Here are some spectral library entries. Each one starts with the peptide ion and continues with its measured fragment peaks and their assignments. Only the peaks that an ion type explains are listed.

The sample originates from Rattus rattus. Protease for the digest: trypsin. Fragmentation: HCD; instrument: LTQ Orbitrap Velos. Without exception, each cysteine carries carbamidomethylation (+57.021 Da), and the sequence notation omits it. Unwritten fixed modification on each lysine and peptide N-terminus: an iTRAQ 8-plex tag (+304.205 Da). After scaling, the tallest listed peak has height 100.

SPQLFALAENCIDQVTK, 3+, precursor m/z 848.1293
133.04 13 imm. C(cam)
185.13 14 internal AL
201.09 14 internal AE
226.08 13 internal EN-H2O
226.12 27 internal PQ
244.09 22 internal EN
275.08 19 internal NC
305.21 17 cleaved tag
339.20 18 internal PQL
392.24 100 b1
451.31 46 y1
552.36 74 y2
589.36 11 a3
617.35 98 b3
651.43 20 y3
702.44 17 a4
730.44 92 b4
762.47 10 y4-NH3
877.51 41 b5
894.52 15 y5
948.54 64 b6
1061.63 14 b7
How sure: firm, 99%

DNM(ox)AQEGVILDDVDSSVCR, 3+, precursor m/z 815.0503
175.12 31 y1
199.18 20 internal IL-CO
227.18 11 internal IL
258.11 14 internal QE
315.13 27 internal QEG
318.12 23 y2-NH3
335.15 20 y2
344.15 20 internal LDD
420.24 32 b1
434.22 11 y3
521.25 19 y4
534.29 31 b2
590.27 15 y5-H2O
608.28 100 y5
617.32 11 b3-CH4SO
681.32 53 b3
688.35 11 b4-CH4SO
723.31 69 y6
724.30 20 y6 isotope
752.35 69 b4
822.38 49 y7
880.41 38 b5
937.40 46 y8
1002.48 21 b7-CH4SO
1009.45 20 b6
1052.43 68 y9
1066.47 71 b7
1101.55 12 b8-CH4SO
1165.53 66 b8
1278.61 11 b9
How sure: firm, 99%